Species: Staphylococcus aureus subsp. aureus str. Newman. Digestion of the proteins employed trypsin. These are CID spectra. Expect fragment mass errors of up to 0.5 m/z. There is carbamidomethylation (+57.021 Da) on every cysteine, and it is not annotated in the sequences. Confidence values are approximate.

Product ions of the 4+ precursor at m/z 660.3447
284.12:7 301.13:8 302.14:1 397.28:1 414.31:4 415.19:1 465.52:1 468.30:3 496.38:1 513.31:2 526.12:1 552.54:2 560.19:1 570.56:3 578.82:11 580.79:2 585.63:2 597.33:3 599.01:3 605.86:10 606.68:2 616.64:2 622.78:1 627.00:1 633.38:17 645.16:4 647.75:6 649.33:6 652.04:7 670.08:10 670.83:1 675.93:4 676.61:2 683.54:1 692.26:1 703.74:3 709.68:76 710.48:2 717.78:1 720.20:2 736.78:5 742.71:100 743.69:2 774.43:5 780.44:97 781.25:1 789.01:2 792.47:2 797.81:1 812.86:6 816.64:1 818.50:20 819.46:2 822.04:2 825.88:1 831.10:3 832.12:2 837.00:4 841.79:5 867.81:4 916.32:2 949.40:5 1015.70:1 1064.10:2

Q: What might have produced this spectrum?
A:
#1 WNIVTQYGTHIDAPIHFVENKR (secure, 99%)

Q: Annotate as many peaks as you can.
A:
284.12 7 b2-NH3
301.13 8 b2
302.14 1 unknown
397.28 1 unknown
414.31 4 b3
415.19 1 b3 13C
465.52 1 unknown
468.30 3 unknown
496.38 1 unknown
513.31 2 unknown
526.12 1 unknown
552.54 2 unknown
560.19 1 unknown
570.56 3 y9^2
578.82 11 y15^3
580.79 2 unknown
585.63 2 unknown
597.33 3 b5-NH3
599.01 3 unknown
605.86 10 y10^2
606.68 2 unknown
616.64 2 unknown
622.78 1 unknown
627.00 1 unknown
633.38 17 y16^3
645.16 4 unknown
647.75 6 unknown
649.33 6 unknown
652.04 7 unknown
670.08 10 y17-H2O^3 or y17-NH3^3
670.83 1 unknown
675.93 4 unknown
676.61 2 unknown
683.54 1 unknown
692.26 1 unknown
703.74 3 unknown
709.68 76 y18^3
710.48 2 unknown
717.78 1 unknown
720.20 2 y12^2
736.78 5 unknown
742.71 100 y19^3
743.69 2 unknown
774.43 5 unknown
780.44 97 y20^3
781.25 1 unknown
789.01 2 unknown
792.47 2 unknown
797.81 1 unknown
812.86 6 unknown
816.64 1 unknown
818.50 20 y21^3
819.46 2 unknown
822.04 2 unknown
825.88 1 unknown
831.10 3 unknown
832.12 2 unknown
837.00 4 unknown
841.79 5 unknown
867.81 4 unknown
916.32 2 unknown
949.40 5 unknown
1015.70 1 unknown
1064.10 2 unknown

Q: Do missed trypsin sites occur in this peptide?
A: 1 missed: after K21.

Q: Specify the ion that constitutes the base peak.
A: Assignment for m/z 742.71: y19^3, i.e. the last 19 residues (VTQYGTHIDAPIHFVENKR), charge 3+.

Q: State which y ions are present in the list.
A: y9, y10, y12, y15, y16, y18, y19, y20 and y21.

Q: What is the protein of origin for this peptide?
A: Uncharacterized protein (NWMN_0347, A0A0H3K6W6), residues 56 to 77.